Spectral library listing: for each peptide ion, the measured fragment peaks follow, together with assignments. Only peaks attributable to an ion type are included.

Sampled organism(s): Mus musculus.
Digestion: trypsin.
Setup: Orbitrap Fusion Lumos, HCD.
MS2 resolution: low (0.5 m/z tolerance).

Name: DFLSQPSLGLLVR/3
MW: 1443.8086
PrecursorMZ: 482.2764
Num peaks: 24
156.99 7 y1-H2O
175.07 19 y1
235.11 97 a2
263.05 47 b2
274.10 9 y2
376.15 19 b3
379.23 9 y7^2 or b7-H2O^2
387.22 32 y3
427.75 23 y8^2
464.19 6 b9-H2O^2
500.38 18 y4
501.31 6 y4 13C
557.32 100 y5
558.30 32 y5 13C
573.29 7 b5-H2O
591.31 8 b5
670.44 49 y6
671.47 15 y6 13C
757.44 20 y7
758.41 8 y7 13C
836.47 8 y8-H2O
837.54 4 y8-H2O 13C
854.51 48 y8
855.46 23 y8 13C
Posterior probability: 0.99

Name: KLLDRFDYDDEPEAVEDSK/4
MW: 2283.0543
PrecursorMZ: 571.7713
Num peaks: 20
129.21 17 y1-H2O
136.21 12 imm. Y
147.08 8 y1
234.21 25 y2
349.22 8 y3
437.86 43 y8^2
460.30 8 y4-H2O
478.21 23 y4
526.40 9 b8^2
577.34 26 y5
583.77 11 b9^2
641.45 68 b10^2
648.36 40 y6
649.37 18 y6 13C
705.99 100 b11^2
759.30 10 y7-H2O
777.38 16 y7
819.31 11 b13^2
854.51 10 b14^2
874.39 9 y8
Posterior probability: 0.99

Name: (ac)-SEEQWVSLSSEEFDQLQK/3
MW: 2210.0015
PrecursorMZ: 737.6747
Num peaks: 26
129.08 22 y1-H2O
130.03 60 b1
147.15 58 y1
241.06 100 b2-H2O
258.09 76 y2-NH3
388.13 87 b3
498.21 22 b4-H2O
516.17 84 b4
517.26 19 b4 13C
631.32 47 y5
684.26 23 b5-H2O
702.29 65 b5
703.20 23 b5 13C
778.40 71 y6
779.41 40 y6 13C
801.33 52 b6
903.67 30 y15-H2O^2 or b15-H2O^2
907.44 76 y7
908.44 36 y7 13C
1036.44 32 y8
1123.48 44 y9
1124.51 35 y9 13C
1210.50 54 y10
1211.47 44 y10 13C
1410.61 30 y12
1411.66 29 y12 13C
Posterior probability: 0.99

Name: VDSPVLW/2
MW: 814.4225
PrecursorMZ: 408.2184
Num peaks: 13
159.03 16 imm. W
188.03 100 y1-NH3
197.09 14 b2-H2O
205.07 33 y1
215.03 6 b2
302.10 6 b3
318.11 8 y2
381.06 8 b4-H2O
470.24 4 a5
480.21 3 b5-H2O
498.20 8 b5
593.32 1 b6-H2O
611.36 1 b6
Posterior probability: 0.99

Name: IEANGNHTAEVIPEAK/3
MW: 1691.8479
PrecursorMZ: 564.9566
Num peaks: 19
129.15 16 y1-H2O
147.19 7 y1
215.23 48 a2
218.23 17 y2
243.18 44 b2
314.26 4 b3
444.32 43 y4
445.24 10 y4 13C
557.22 12 y5
633.47 8 y12^2
690.49 18 y13^2
717.08 22 y14-H2O^2
726.05 100 y14^2
781.60 21 y15-H2O^2
790.54 56 y15^2
856.46 6 y8
957.44 7 y9
1136.51 8 b11
1137.47 4 b11 13C
Posterior probability: 0.99